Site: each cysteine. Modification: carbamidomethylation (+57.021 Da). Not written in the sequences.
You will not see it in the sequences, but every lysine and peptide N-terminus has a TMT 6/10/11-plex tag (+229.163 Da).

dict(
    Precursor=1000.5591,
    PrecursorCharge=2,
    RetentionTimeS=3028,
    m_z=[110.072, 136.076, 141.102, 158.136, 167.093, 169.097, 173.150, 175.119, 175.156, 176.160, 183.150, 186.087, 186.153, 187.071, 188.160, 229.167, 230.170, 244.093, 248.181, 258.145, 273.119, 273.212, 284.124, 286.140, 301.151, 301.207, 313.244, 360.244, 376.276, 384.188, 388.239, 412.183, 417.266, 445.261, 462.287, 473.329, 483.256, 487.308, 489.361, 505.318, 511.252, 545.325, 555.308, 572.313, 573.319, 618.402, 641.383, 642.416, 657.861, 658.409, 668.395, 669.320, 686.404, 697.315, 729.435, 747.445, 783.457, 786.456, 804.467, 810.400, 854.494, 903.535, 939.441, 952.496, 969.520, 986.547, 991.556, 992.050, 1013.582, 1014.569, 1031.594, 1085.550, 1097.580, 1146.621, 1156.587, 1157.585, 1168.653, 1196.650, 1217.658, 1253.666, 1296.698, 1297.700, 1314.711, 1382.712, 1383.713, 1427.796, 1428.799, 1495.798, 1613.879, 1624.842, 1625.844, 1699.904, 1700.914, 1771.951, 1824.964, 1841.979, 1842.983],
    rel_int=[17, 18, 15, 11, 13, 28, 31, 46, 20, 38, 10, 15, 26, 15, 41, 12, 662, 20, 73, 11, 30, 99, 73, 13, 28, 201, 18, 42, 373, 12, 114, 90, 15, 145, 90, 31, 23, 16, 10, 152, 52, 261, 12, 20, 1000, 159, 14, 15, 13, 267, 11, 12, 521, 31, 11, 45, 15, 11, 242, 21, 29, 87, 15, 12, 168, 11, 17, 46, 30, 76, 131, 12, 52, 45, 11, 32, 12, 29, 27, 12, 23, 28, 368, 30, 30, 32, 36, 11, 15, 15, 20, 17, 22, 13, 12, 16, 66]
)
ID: ASGQIPADQVGELEK (very high, 99%)
Modified residues: only the fixed ones | Molecular formula: C81[13C]8H148N20[15N]2O29 | Bond coverage: 14 of 14
Labelled peaks:
- internal-PA-CO, 141.102
- internal-PA, 169.097
- internal-GQ, 186.087
- internal-AD, 187.071
- whole tag, 230.170
- internal-DQ, 244.093
- internal-SGQ, 273.119
- a1, 273.212
- internal-PAD, 284.124
- internal-VGE, 286.140
- b1, 301.207
- a2, 360.244
- y1, 376.276
- b2, 388.239
- internal-PADQ, 412.183
- a3, 417.266
- b3, 445.261
- y2-H2O, 487.308
- y2, 505.318
- internal-PADQV, 511.252
- a4, 545.325
- b4-H2O, 555.308
- b4, 573.319
- y3, 618.402
- y10^2, 657.861
- a5, 658.409
- b5-H2O, 668.395
- b5, 686.404
- y4-H2O, 729.435
- y4, 747.445
- b6, 783.457
- y5-H2O, 786.456
- y5, 804.467
- b7, 854.494
- y6, 903.535
- b8-NH3, 952.496
- b8, 969.520
- precursor-H2O^2, 991.556
- precursor-NH3^2, 992.050
- y7-H2O, 1013.582
- y7-NH3, 1014.569
- y7, 1031.594
- b9, 1097.580
- y8, 1146.621
- a10, 1168.653
- b10, 1196.650
- y9, 1217.658
- b11, 1253.666
- y10-H2O, 1296.698
- y10-H2O M+1, 1297.700
- y10, 1314.711
- b12, 1382.712
- b12 M+1, 1383.713
- y11, 1427.796
- y11 M+1, 1428.799
- b13, 1495.798
- b14, 1624.842
- b14 M+1, 1625.844
- y14, 1699.904
- y14 M+1, 1700.914

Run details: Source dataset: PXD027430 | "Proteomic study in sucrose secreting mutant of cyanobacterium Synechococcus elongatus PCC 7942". Species sampled: Synechococcus elongatus PCC 7942 = FACHB-805. Experimental condition: strain: PCC 7942. Proteolysis: trypsin. Mass spectrometer: Q Exactive HF.